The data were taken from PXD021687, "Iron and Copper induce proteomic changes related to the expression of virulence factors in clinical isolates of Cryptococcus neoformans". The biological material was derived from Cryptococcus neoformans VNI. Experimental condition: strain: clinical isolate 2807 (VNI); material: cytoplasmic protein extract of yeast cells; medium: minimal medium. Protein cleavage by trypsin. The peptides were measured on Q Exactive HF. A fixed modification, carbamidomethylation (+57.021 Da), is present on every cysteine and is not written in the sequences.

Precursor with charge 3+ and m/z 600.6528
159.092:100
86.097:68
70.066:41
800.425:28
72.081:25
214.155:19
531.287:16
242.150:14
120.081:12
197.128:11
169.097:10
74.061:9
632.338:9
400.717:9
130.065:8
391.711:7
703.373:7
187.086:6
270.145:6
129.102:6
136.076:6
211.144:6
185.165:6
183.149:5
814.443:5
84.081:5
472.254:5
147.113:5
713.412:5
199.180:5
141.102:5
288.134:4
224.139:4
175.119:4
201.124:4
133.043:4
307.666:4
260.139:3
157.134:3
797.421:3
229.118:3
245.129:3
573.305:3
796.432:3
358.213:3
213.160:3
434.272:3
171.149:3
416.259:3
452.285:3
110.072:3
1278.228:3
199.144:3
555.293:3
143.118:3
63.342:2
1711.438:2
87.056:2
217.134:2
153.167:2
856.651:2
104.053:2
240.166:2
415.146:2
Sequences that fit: {"QLPLFNTWPATPSTAR": "confident"}
Formula: C83H126N22O23; Calculated mass: 1798.9366 Da; Mass error: -0.0 ppm; Explained intensity: 75%; Bond coverage: 8 of 15; From protein: Alpha 1,2-mannosyltransferase (CNAG_00873, J9VP95); Location: 510-525; Species: Cryptococcus neoformans; Order not shown by the fragments: Q1-L2, P3-L4, F5-T7, P12-A15
Identified fragments:
m/z 175.119: y1
m/z 531.287: y5
m/z 632.338: y6
m/z 703.373: y7
m/z 800.425: y8
m/z 400.717: y8++
m/z 242.150: b2
m/z 452.285: b4
m/z 814.443: b7
m/z 307.666: y6-H2O++
m/z 391.711: y8-H2O++
m/z 224.139: b2-H2O
m/z 434.272: b4-H2O
m/z 796.432: b7-H2O
m/z 797.421: b7-NH3
m/z 214.155: a2
m/z 141.102: internal PA-CO
m/z 169.097: internal PA
m/z 183.149: internal LP-CO
m/z 211.144: internal LP
m/z 260.139: internal TW-CO
m/z 270.145: internal PAT
m/z 288.134: internal TW
m/z 358.213: internal PLF
m/z 472.254: internal PLFN
m/z 573.305: internal PLFNT
m/z 70.066: Imm-P
m/z 74.061: Imm-T
m/z 86.097: Imm-L/I
m/z 87.056: Imm-N
m/z 120.081: Imm-F
m/z 159.092: Imm-W